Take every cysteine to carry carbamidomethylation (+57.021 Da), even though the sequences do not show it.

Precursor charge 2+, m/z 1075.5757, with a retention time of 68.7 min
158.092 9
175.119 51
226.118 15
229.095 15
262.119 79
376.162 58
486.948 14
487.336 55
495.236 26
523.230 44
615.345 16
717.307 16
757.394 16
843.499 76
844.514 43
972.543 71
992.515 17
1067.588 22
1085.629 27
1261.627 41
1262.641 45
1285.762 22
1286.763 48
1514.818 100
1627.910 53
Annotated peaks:
y(1) 175.119
y(4) 487.336
y(8) 843.499
y(9) 972.543
y(10) 1085.629
y(12) 1285.762
y(14) 1514.818
y(15) 1627.910
b(2) 262.119
b(3) 376.162
b(4) 523.230
y(1)-NH3 158.092
a(4) 495.236
int(NN) 229.095
First choice: FNNFINDSLLQ[Deamidated]GAIDALKR
Assignment confidence: probable, 90%
Could also be: none close
Molecular formula: C96H152N26O30
Theoretical neutral mass: 2149.1168 Da
Explained intensity: 70%
Backbone bonds with an ion: 10 of 18
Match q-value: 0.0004
Precursor neutral mass: 2149.137 Da

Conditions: Proteins were digested with trypsin. Instrument: Q Exactive HF, HCD.